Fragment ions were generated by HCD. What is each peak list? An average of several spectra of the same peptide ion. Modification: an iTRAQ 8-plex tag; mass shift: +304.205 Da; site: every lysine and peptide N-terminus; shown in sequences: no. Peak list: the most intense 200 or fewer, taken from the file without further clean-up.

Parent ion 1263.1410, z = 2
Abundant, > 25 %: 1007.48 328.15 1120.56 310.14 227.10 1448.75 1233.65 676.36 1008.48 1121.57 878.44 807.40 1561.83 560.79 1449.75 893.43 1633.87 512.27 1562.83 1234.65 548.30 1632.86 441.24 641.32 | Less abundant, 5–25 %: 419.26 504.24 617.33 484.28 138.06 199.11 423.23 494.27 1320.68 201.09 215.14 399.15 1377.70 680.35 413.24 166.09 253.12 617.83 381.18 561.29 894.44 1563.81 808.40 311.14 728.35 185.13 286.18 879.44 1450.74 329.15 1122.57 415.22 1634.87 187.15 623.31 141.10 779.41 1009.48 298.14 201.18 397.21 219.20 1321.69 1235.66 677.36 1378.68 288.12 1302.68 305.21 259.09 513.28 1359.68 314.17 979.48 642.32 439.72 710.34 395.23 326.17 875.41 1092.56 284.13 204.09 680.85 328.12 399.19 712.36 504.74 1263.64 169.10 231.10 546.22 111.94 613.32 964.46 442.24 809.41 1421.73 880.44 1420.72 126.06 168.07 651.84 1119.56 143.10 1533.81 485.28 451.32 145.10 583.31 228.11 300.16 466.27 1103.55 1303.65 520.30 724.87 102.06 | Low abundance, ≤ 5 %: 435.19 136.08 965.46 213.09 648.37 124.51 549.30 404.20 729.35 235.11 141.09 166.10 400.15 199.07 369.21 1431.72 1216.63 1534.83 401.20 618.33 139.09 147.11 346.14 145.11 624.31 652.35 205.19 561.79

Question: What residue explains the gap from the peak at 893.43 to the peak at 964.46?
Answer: They sit 71.03 apart, and that matches alanine (A) (residue mass 71.04).

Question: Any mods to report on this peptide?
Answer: No modifications to list.

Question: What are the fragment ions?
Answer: 166.09 is y1, 253.12 is y2, 893.43 is y8, 964.46 is y9, 419.26 is b1, 548.30 is b2, 676.36 is b3, 807.40 is b4, 878.44 is b5, 1007.48 is b6, 1120.56 is b7, 1233.65 is b8, 1320.68 is b9, 1377.70 is b10, 1448.75 is b11, 1561.83 is b12, 1632.86 is b13, 235.11 is y2-H2O, 435.19 is y4-H2O, 875.41 is y8-H2O, 1216.63 is b8-NH3, 1302.68 is b9-H2O, 1303.65 is b9-NH3, 1359.68 is b10-H2O, 1431.72 is b11-NH3, 520.30 is a2, 648.37 is a3, 779.41 is a4, 979.48 is a6, 1092.56 is a7, 1533.81 is a12, 286.18 is int. TLA, 288.12 is int. AES, 298.14 is int. APE, 310.14 is int. PET-H2O, 314.17 is int. AEL, 328.15 is int. PET, 399.19 is int. APET, 401.20 is int. LAES, 415.22 is int. ETLA, 441.24 is int. PETL, 512.27 is int. PETLA, 641.32 is int. PETLAE, 102.06 is immonium E, 305.21 is tag ion, 311.14 is int. PET-H2O isotope, 329.15 is int. PET isotope, 442.24 is int. PETL isotope, 513.28 is int. PETLA isotope, 549.30 is b2 isotope, 642.32 is int. PETLAE isotope, 677.36 is b3 isotope, 808.40 is b4 isotope, 809.41 is b4 2nd isotope, 879.44 is b5 isotope, 880.44 is b5 2nd isotope, 894.44 is y8 isotope, 965.46 is y9 isotope, 1008.48 is b6 isotope, 1009.48 is b6 2nd isotope, 1121.57 is b7 isotope, 1122.57 is b7 2nd isotope, 1234.65 is b8 isotope, 1235.66 is b8 2nd isotope, 1321.69 is b9 isotope, 1378.68 is b10 isotope, 1449.75 is b11 isotope, 1450.74 is b11 2nd isotope, 1534.83 is a12 isotope, 1562.83 is b12 isotope, 1563.81 is b12 2nd isotope, 1633.87 is b13 isotope, 1634.87 is b13 2nd isotope

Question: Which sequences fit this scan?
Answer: NEQMAELLSGALAPETLAESF
Confidence in the match: firm
Other candidates: -

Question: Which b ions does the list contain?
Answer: b1, b2, b3, b4, b5, b6, b7, b8, b9, b10, b11, b12 and b13.